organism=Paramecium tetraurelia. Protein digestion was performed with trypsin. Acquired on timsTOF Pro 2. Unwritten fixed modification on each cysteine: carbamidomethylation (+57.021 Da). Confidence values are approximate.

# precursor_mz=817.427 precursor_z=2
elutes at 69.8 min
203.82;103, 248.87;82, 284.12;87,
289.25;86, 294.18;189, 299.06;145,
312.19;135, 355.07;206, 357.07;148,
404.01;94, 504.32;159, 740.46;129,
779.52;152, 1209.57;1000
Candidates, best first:
1. LPTIPSDENYPIFK	90%
Modified residues: none; Formula: C77H116N16O23; Share of listed intensity explained: 55%
Assigned peaks:
1209.57: y10
294.18: y2
504.32: y4
312.19: b3